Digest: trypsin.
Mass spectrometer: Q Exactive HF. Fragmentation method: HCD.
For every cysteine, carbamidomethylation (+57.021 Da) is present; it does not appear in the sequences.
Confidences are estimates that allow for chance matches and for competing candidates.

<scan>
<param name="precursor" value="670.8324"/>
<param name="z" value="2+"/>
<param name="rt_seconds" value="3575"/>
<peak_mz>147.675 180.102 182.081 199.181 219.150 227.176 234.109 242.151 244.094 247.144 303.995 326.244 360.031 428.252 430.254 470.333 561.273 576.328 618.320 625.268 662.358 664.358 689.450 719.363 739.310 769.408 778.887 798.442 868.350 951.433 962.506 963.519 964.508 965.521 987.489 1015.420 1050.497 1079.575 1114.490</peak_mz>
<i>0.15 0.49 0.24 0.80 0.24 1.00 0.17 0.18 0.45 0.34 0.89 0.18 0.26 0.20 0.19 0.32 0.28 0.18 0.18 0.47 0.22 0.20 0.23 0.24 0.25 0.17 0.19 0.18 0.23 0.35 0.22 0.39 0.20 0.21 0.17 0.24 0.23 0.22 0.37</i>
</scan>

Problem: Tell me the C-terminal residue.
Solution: K (lysine).

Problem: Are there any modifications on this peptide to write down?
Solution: Yep: oxidation on M9 and oxidation on M10.

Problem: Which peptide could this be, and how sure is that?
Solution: LIVFENPSM[Oxidation]M[Oxidation]K
Conf.: 99%

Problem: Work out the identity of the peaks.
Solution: 199.18 a2+ | 227.18 b2+ | 326.24 b3+ | 561.27 y5-CH4SO+ | 625.27 y5+ | 739.31 y6+ | 868.35 y7+ | 1015.42 y8+ | 1050.50 y9-CH4SO+ | 1114.49 y9+

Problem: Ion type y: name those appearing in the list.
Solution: y5, y6, y7, y8 and y9.

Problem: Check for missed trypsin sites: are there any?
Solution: Count: 0.

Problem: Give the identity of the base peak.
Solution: The peak at m/z 227.176 comes from b2+, that is, the first 2 residues (LI), charge 1+.